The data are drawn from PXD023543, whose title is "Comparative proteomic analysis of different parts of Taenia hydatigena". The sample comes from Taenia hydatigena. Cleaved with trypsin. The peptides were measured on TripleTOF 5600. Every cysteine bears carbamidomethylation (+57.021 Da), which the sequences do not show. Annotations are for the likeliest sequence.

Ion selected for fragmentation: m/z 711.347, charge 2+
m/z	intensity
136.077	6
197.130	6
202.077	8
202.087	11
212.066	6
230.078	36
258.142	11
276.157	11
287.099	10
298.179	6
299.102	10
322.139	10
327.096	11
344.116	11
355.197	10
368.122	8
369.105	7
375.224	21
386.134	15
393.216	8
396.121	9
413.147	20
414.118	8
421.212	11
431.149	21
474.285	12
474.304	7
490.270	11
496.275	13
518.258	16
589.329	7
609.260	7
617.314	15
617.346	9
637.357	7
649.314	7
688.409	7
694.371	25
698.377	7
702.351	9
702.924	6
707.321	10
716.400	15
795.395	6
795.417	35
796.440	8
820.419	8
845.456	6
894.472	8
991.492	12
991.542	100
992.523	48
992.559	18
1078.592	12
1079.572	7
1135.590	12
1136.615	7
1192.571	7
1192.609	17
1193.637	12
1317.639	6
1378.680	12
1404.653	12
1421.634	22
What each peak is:
ion	m/z
imm. Y	136.077
int(PV)	197.130
b2-H2O	212.066
b2	230.078
y2-H2O	258.142
y2	276.157
b3	287.099
int(TGY)	322.139
b4-NH3	327.096
b4	344.116
int(PVTG)	355.197
y3	375.224
b5-H2O	413.147
b5-NH3	414.118
b5	431.149
y4	474.285
y9++	496.275
int(PVTGY)	518.258
b7-H2O	609.260
y5	637.357
y6	694.371
prec-H2O++	702.351
y7	795.417
y9	991.542
y10	1078.592
y11	1135.590
y12	1192.609
Candidate sequences:
* NDGGSPVTGYVVEK [confident]
PTMs: none | Bond coverage: 10 of 13 | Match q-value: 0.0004 | Observed mass: 1420.679 Da